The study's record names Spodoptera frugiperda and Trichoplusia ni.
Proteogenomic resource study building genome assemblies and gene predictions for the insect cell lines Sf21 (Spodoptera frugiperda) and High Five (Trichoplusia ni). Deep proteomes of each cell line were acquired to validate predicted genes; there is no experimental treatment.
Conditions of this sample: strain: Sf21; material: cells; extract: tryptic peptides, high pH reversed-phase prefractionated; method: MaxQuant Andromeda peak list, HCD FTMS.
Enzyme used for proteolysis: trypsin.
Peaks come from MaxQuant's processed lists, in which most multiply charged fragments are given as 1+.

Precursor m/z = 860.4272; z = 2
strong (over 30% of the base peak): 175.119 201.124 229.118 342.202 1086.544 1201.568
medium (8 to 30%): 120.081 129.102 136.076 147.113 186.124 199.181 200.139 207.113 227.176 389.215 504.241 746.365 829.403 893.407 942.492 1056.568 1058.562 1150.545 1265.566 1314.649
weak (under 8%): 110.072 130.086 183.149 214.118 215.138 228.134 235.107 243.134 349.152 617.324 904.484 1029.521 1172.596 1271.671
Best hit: VELLDGSIM[Oxidation]ELDVDR (0.99)
Mods: oxidation on M9
Precursor mass error: +0.1 ppm
Share of listed intensity explained: 70%
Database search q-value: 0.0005
Observed mass: 1718.840 Da
Residues whose order the peaks leave open: V1-E2, G6-I8, V13-D14
Fragment annotation: 175.119 -> y1 | 199.181 -> int. LL-CO | 201.124 -> a2 | 215.138 -> int. EL-CO | 227.176 -> int. LL | 229.118 -> b2 | 243.134 -> int. EL | 342.202 -> b3 | 389.215 -> y3 | 504.241 -> y4 | 617.324 -> y5 | 746.365 -> y6 | 829.403 -> y7-CH4SO | 893.407 -> y7 | 942.492 -> y8-CH4SO | 1029.521 -> y9-CH4SO | 1086.544 -> y10-CH4SO | 1150.545 -> y10 | 1201.568 -> y11-CH4SO | 1265.566 -> y11 | 1314.649 -> y12-CH4SO